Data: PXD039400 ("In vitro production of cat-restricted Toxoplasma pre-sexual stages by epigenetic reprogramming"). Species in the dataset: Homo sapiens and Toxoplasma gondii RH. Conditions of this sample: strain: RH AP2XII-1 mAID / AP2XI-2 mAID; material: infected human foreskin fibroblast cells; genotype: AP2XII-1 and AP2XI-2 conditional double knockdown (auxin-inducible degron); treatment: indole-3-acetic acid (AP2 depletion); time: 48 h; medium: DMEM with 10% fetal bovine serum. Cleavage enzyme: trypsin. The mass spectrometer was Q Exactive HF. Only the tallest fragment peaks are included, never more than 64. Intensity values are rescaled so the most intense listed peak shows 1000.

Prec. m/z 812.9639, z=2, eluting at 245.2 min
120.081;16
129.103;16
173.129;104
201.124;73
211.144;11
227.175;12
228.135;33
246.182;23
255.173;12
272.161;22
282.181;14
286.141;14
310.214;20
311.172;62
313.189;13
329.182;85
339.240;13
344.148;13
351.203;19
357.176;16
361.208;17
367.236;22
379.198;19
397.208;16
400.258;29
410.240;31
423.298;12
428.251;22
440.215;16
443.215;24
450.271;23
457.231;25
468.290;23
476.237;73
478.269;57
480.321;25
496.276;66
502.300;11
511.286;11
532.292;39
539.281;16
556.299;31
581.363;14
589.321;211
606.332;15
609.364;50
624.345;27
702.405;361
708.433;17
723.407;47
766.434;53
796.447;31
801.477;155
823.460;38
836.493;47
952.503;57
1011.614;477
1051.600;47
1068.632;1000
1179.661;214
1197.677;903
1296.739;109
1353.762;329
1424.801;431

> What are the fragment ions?
246.182 [y2 +VK], 361.208 [y3 +D], 476.237 [y4 +D], 589.321 [y5 +L], 702.405 [y6 +I], 801.477 [y7 +V], 1011.614 [y9 +PL], 1068.632 [y10 +G], 1197.677 [y11 +E], 1296.739 [y12 +V], 1353.762 [y13 +G], 1424.801 [y14 +A], 201.124 [b2 +TV], 272.161 [b3 +A], 329.182 [b4 +G], 428.251 [b5 +V], 129.103 [y1-18], 1051.600 [y10-17], 1179.661 [y11-18], 311.172 [b4-18], 410.240 [b5-18], 539.281 [b6-18], 173.129 [a2], 400.258 [a5], 211.144 [int(PL)], 227.175 [int(IL)], 228.135 [int(VAG)], 286.141 [int(GVE)], 310.214 [int(PLV)], 344.148 [int(LDD)], 357.176 [int(AGVE)], 367.236 [int(GPLV)], 397.208 [int(EGPL)], 423.298 [int(PLVI)], 443.215 [int(LDDV)], 457.231 [int(ILDD)]

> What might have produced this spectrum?
* TVAGVEGPLVILDDVK (prob. 0.99)

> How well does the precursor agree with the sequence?
The error is +3.0 ppm, given a calculated m/z of 812.9614.

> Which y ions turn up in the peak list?
y2, y3, y4, y5, y6, y7, y9, y10, y11, y12, y13 and y14.